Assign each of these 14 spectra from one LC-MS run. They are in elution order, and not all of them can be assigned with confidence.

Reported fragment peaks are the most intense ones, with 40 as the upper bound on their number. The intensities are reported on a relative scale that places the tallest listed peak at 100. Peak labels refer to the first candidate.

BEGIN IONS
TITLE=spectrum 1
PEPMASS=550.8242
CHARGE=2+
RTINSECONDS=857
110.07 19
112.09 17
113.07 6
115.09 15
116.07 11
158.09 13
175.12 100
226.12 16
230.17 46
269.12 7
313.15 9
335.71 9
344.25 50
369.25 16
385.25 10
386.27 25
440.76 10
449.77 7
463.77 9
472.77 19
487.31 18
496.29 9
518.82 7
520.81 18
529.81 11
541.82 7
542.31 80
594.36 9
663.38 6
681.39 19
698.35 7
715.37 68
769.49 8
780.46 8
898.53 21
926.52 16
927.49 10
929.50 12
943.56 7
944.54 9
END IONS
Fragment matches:
112.09	immonium R-NH3
158.09	y(1)-NH3
175.12	y(1)
226.12	PQ internal
230.17	cleaved tag
313.15	PQS internal
386.27	b(1)
463.77	b(6) 2+
541.82	p-H2O 2+
542.31	p-NH3 2+
594.36	b(3)-NH3
681.39	b(4)-NH3
698.35	y(6)-NH3
715.37	y(6)
780.46	b(5)-NH3
898.53	a(6)
926.52	b(6)
Proposed peptide: (+229.16)-RPQSVER
Match confidence: 0.75
Also possible: -

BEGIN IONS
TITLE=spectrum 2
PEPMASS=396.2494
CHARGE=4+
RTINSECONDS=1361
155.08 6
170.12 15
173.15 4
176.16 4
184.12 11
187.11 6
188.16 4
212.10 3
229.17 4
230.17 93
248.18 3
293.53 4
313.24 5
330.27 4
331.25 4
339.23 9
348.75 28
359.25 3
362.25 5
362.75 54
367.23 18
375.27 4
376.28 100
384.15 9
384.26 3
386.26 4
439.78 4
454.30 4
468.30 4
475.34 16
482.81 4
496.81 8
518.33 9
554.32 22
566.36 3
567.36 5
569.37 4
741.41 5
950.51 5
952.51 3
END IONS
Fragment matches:
155.08	PG internal
184.12	b(1) 2+
212.10	PGG internal
230.17	cleaved tag
293.53	b(4) 3+
339.23	a(1)
359.25	y(1)-NH3
362.75	b(2) 2+
367.23	b(1)
376.28	y(1)
384.15	PGGGD internal
439.78	b(4) 2+
468.30	b(5) 2+
475.34	y(2)
496.81	b(6) 2+
554.32	b(7) 2+
Proposed peptide: (+229.16)-HK(+229.16)PGGGDVK(+229.16)
Match confidence: 0.99
Also possible: -
Formula: C62[13C]12H123N16[15N]3O18
Explained intensity: 72%
Bonds covered: 7 of 8
Protein's organism: Mus musculus

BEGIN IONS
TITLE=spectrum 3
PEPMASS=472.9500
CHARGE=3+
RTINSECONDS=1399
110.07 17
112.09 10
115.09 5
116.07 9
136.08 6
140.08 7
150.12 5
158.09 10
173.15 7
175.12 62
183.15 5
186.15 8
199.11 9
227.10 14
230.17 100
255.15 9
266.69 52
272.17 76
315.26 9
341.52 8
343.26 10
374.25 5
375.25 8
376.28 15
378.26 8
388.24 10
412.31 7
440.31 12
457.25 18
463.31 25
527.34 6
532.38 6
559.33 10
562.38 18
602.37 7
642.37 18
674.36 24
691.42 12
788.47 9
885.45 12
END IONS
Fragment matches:
112.09	immonium R-NH3
158.09	y(1)-NH3
175.12	y(1)
230.17	cleaved tag
266.69	y(2) 2+
388.24	y(4) 2+
532.38	y(2)
642.37	b(4)
885.45	b(6)
Proposed peptide: (+229.16)-DSLPENK(+229.16)R
Match confidence: 0.35
Also possible: (+229.16)-PLSDQDK(+229.16)R - 0.15

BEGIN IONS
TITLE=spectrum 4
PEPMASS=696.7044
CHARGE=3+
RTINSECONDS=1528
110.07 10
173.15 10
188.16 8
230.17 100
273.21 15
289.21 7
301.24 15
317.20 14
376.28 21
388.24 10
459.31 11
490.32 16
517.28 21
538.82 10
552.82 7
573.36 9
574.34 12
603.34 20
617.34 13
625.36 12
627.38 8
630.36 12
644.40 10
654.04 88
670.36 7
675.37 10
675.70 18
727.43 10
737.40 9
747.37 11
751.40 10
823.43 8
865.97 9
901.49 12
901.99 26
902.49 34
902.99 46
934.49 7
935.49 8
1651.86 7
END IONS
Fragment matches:
230.17	cleaved tag
289.21	a(1)
317.20	b(1)
376.28	y(1)
388.24	b(2)
459.31	y(2)-CH4SO
517.28	b(3)
552.82	b(6) 2+
573.36	y(3)-CH4SO
617.34	b(7) 2+
644.40	y(4)-CH4SO
675.37	p-CH4SO 3+
675.70	p-CH4SO 3+ M+1
747.37	b(5)
Proposed peptide: (+229.16)-SAETEK(+229.16)EM(+15.99)ANM(+15.99)K(+229.16)
Match confidence: 0.90
Also possible: -
Formula: C78[13C]12H153N18[15N]3O30S2
Explained intensity: 38%
Bonds covered: 7 of 11

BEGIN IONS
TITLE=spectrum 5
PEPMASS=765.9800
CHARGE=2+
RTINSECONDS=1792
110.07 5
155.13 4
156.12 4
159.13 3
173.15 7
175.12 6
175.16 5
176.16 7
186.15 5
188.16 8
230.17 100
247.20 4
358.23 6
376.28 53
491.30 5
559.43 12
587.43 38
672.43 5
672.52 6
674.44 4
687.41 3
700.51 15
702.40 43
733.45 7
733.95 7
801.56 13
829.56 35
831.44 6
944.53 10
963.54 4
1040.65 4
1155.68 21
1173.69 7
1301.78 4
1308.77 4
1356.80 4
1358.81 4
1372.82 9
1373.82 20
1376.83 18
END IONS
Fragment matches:
230.17	cleaved tag
376.28	y(1)
491.30	y(2)
559.43	a(1)
587.43	b(1)
672.52	a(2)
700.51	b(2)
702.40	y(4)
801.56	a(3)
829.56	b(3)
831.44	y(5)
944.53	y(6)
1040.65	b(5)
1155.68	b(6)
Proposed peptide: (+229.16)-K(+229.16)LEPNDK(+229.16)
Match confidence: 0.98
Also possible: -
Formula: C60[13C]12H122N13[15N]3O19
Explained intensity: 69%
Bonds covered: 5 of 6
Protein's organism: Mus musculus

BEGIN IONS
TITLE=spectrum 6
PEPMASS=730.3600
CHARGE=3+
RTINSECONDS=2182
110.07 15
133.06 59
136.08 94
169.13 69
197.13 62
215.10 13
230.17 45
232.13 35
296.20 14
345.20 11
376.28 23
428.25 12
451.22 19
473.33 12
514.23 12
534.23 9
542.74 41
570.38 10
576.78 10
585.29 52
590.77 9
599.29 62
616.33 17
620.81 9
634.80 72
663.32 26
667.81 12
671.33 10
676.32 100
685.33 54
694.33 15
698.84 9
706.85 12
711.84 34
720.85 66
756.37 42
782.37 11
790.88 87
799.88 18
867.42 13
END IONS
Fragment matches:
110.07	immonium H
133.06	y(1)
136.08	immonium Y
169.13	PV-CO internal
197.13	PV internal
215.10	y(2)-NH3
230.17	cleaved tag
232.13	y(2)
296.20	PVV internal
345.20	b(1)
428.25	y(4)
514.23	b(6) 2+
534.23	b(7)-NH3 2+
542.74	b(7) 2+
590.77	b(8)-NH3 2+
599.29	b(8) 2+
616.33	b(3)
634.80	b(9) 2+
676.32	b(10)-H2O 2+
685.33	b(10) 2+
711.84	b(11)-H2O 2+
720.85	b(11) 2+
756.37	b(12) 2+
790.88	b(13)-H2O 2+
799.88	b(13) 2+
867.42	b(5)
Proposed peptide: (+229.16)-DRDNHC(+57.02)GLATAASYPVVN
Match confidence: 0.99
Also possible: -
Formula: C89[13C]4H146N27[15N]O31S
Explained intensity: 82%
Bonds covered: 14 of 17
Protein's organism: Mus musculus

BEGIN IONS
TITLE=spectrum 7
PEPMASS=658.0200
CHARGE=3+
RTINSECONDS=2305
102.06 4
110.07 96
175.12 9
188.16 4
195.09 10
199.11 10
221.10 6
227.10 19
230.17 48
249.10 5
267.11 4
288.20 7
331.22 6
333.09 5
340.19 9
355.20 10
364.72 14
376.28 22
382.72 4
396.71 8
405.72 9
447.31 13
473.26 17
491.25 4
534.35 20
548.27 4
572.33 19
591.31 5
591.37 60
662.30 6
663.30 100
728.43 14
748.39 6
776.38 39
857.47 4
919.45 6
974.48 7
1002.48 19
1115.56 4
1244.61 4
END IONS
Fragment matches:
102.06	immonium E
110.07	immonium H
195.09	HG internal
199.11	PE-CO internal
227.10	PE internal
230.17	cleaved tag
249.10	EH-H2O internal
267.11	EH internal
331.22	b(1)
333.09	C(+57.02)GD internal
340.19	IPE internal
364.72	y(5) 2+
376.28	y(1)
447.31	y(2)
491.25	b(2)
534.35	y(3)
548.27	b(3)
591.37	y(4)
663.30	b(4)
728.43	y(5)
748.39	a(5)
776.38	b(5)
857.47	y(6)
974.48	a(7)
1002.48	b(7)
1115.56	b(8)
1244.61	b(9)
Proposed peptide: (+229.16)-TC(+57.02)GDIPELEHGSAK(+229.16)
Match confidence: 0.90
Also possible: -
Formula: C78[13C]8H140N20[15N]2O28S
Explained intensity: 84%
Bonds covered: 12 of 13
Protein's organism: Mus musculus

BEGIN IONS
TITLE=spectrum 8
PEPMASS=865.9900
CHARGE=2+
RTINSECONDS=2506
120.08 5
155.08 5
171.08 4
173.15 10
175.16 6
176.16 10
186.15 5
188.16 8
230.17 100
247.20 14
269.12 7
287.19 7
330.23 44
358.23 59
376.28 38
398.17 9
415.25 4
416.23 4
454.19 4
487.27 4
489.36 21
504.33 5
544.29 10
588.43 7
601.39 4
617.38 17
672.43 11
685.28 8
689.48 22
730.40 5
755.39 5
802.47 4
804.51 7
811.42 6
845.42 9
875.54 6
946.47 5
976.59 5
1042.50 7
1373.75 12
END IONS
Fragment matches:
155.08	PG internal
230.17	cleaved tag
269.12	PGN internal
330.23	a(1)
358.23	b(1)
376.28	y(1)
398.17	PGNE internal
489.36	y(2)
588.43	y(3)
689.48	y(4)
755.39	b(5)
804.51	y(5)
875.54	y(6)
976.59	y(7)
1042.50	b(8)
1373.75	y(11)
Proposed peptide: (+229.16)-QPGNETADTVLK(+229.16)
Match confidence: 0.99
Also possible: -
Formula: C69[13C]8H129N17[15N]2O25
Explained intensity: 68%
Bonds covered: 8 of 11
Protein's organism: Mus musculus

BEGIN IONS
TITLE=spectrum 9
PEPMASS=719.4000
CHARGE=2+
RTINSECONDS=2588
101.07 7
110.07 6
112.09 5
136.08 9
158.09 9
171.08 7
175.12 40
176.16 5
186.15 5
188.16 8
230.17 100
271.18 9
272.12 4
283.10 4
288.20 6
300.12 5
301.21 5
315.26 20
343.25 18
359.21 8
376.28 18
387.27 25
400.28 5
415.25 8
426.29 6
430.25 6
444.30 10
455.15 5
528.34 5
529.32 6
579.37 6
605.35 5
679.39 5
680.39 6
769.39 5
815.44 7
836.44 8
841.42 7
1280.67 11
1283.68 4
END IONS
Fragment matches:
101.07	immonium Q
112.09	immonium R-NH3
136.08	immonium Y
158.09	y(1)-NH3
175.12	y(1)
230.17	cleaved tag
271.18	y(2)-NH3
288.20	y(2)
359.21	b(1)
430.25	b(2)
529.32	b(3)
836.44	b(6)
Proposed peptide: (+229.16)-EAVYSGVQSLR
Match confidence: 0.99
Also possible: -
Formula: C60[13C]4H105N16[15N]O20
Explained intensity: 48%
Bonds covered: 6 of 10
Protein's organism: Mus musculus

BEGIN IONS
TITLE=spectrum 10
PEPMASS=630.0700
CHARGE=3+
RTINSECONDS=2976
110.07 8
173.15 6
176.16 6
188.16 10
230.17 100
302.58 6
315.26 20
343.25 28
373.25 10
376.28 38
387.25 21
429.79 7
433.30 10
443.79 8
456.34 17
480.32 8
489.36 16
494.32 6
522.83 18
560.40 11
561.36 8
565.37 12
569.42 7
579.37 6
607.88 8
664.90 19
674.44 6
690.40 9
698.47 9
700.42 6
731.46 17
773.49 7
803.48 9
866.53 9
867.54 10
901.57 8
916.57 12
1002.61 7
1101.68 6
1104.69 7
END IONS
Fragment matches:
230.17	cleaved tag
376.28	y(1)
387.25	b(3) 2+
443.79	b(4) 2+
489.36	y(2)
494.32	b(5) 2+
522.83	b(6) 2+
560.40	y(3)
579.37	b(7) 2+
607.88	b(8) 2+
664.90	b(9) 2+
674.44	y(4)
700.42	b(10) 2+
731.46	y(5)
773.49	b(3)
901.57	y(7)
1002.61	y(8)
Proposed peptide: (+229.16)-GK(+229.16)ELTGLGNALK(+229.16)
Match confidence: 0.99
Also possible: -
Formula: C76[13C]12H153N18[15N]3O23
Explained intensity: 56%
Bonds covered: 9 of 11
Protein's organism: Mus musculus
Likely also present: (+229.16)-LLLEQGK(+229.16), 2+, precursor 629.91. Ions: y(2) 433.30, b(2) 456.34, y(3) 561.36, b(3) 569.42, y(4) 690.40, b(4) 698.47, y(5) 803.48, y(6) 916.57

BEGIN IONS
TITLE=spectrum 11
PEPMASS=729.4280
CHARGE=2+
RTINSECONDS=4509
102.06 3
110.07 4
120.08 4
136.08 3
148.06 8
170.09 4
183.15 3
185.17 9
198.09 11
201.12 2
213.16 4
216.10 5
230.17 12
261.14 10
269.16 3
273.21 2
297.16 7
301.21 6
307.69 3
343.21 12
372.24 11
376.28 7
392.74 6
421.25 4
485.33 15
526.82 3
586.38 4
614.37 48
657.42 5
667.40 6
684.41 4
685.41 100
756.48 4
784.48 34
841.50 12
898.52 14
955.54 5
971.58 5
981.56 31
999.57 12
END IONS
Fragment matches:
102.06	immonium E
148.06	y(1)
185.17	VL-CO internal
198.09	GGT-H2O internal
201.12	TV internal
213.16	VL internal
216.10	GGT internal
230.17	cleaved tag
261.14	y(2)
273.21	a(1)
301.21	b(1)
372.24	b(2)
485.33	b(3)
586.38	a(4)
614.37	b(4)
657.42	a(5)
667.40	b(5)-H2O
685.41	b(5)
756.48	a(6)
784.48	b(6)
841.50	b(7)
898.52	b(8)
971.58	a(9)
981.56	b(9)-H2O
999.57	b(9)
Proposed peptide: (+229.16)-AALEAVGGTVVLE
Match confidence: 0.99
Also possible: -
Formula: C62[13C]4H113N14[15N]O21
Explained intensity: 84%
Bonds covered: 11 of 12
Protein's organism: Mus musculus

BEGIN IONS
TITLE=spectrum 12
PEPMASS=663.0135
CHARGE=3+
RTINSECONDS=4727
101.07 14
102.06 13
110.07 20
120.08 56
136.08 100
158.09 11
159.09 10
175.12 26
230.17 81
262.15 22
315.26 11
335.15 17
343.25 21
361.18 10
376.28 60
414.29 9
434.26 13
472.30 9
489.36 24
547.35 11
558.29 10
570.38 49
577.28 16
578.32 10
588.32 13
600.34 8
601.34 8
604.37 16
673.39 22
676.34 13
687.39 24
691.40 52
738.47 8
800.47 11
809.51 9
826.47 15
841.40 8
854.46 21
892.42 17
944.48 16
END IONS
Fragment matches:
101.07	immonium Q
102.06	immonium E
120.08	immonium F
136.08	immonium Y
158.09	y(1)-NH3
175.12	y(1)
230.17	cleaved tag
335.15	y(2)
434.26	b(2)
547.35	b(3)
577.28	y(4)
604.37	b(4)
673.39	b(5)-H2O
676.34	y(5)
691.40	b(5)
826.47	a(6)
854.46	b(6)
892.42	y(7)
Proposed peptide: (+229.16)-FGIGSYLQSEVIEC(+57.02)R
Match confidence: 0.99
Also possible: -
Formula: C85[13C]4H140N21[15N]O27S
Explained intensity: 58%
Bonds covered: 10 of 14
Protein's organism: Mus musculus

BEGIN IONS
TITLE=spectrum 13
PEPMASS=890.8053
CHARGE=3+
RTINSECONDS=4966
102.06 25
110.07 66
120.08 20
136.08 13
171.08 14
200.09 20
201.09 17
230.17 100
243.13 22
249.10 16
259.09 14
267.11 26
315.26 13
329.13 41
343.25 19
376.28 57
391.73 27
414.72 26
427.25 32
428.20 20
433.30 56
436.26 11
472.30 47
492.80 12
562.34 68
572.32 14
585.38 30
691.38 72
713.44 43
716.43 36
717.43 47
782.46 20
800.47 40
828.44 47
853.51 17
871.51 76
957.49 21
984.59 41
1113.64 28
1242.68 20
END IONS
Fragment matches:
102.06	immonium E
110.07	immonium H
201.09	EA internal
230.17	cleaved tag
243.13	EL internal
249.10	EH-H2O internal
259.09	EE internal
267.11	EH internal
315.26	a(1)
343.25	b(1)
376.28	y(1)
414.72	y(5) 2+
433.30	y(2)
472.30	b(2)
562.34	y(3)
585.38	b(3)
691.38	y(4)
713.44	b(4)
782.46	b(5)-H2O
800.47	b(5)
828.44	y(5)
853.51	b(6)-H2O
871.51	b(6)
957.49	y(6)
984.59	b(7)
1113.64	b(8)
1242.68	b(9)
Proposed peptide: (+229.16)-LELQSALEEAEASLEHEEGK(+229.16)
Match confidence: 0.99
Also possible: -
Formula: C109[13C]8H190N26[15N]2O42
Explained intensity: 77%
Bonds covered: 15 of 19

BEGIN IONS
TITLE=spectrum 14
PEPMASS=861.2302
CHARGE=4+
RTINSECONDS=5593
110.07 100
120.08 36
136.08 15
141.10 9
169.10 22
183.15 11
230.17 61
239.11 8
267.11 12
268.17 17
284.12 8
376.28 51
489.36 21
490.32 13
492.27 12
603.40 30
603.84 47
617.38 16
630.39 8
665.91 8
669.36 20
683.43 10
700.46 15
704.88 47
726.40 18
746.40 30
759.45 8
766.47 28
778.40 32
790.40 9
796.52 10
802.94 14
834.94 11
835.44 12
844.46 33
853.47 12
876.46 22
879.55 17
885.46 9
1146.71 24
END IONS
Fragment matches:
110.07	immonium H
120.08	immonium F
136.08	immonium Y
141.10	PA-CO internal
169.10	PA internal
230.17	cleaved tag
239.11	HE-CO internal
267.11	HE internal
268.17	PAV internal
376.28	y(1)
489.36	y(2)
492.27	b(2)
603.40	y(3)
603.84	b(6) 2+
669.36	b(7) 2+
704.88	b(8) 2+
766.47	y(4)
778.40	b(9) 2+
834.94	b(10) 2+
835.44	b(10) 2+ M+1
876.46	b(11)-H2O 2+
879.55	y(5)
885.46	b(11) 2+
1146.71	y(8)
Proposed peptide: (+229.16)-FDK(+229.16)IEDMAM(+15.99)LTFLHEPAVLYNLK(+229.16)
Match confidence: 0.99
Also possible: -
Formula: C151[13C]12H256N31[15N]3O42S2
Explained intensity: 75%
Bonds covered: 13 of 22

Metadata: The sample originates from Mus musculus. Sample details: material: skeletal muscle. Cleavage enzyme: trypsin. These spectra were measured on Q Exactive HF.